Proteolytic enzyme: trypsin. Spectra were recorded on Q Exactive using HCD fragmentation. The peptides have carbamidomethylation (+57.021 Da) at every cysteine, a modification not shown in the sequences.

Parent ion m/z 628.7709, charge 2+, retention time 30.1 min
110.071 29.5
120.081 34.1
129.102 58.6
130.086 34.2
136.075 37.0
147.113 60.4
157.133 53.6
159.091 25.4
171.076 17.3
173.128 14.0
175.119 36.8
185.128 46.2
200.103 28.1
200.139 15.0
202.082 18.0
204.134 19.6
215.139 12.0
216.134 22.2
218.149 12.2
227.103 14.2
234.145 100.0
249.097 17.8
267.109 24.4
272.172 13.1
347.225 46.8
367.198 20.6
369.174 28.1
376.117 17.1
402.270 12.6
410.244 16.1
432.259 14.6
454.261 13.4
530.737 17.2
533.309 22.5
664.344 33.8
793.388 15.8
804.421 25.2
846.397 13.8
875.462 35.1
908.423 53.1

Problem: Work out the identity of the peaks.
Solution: 147.113 y1 +K | 234.145 y2 +S | 347.225 y3 +L | 533.309 y4 +W | 664.344 y5 +M | 793.388 y6 +E | 908.423 y7 +D | 202.082 b3 +GGS | 129.102 y1-18 | 130.086 y1-17 | 216.134 y2-18 | 376.117 internal DEM | 159.091 imm(W)

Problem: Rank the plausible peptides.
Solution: GGSM[Oxidation]DEMWLSK (firm, 99%)

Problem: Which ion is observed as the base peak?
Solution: Ion y2 is the peak at m/z 234.145: the last 2 residues (SK), charge 1+.

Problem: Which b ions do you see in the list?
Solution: b3.

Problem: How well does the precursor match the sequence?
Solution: Calculated m/z 628.7679 implies an error of +4.7 ppm.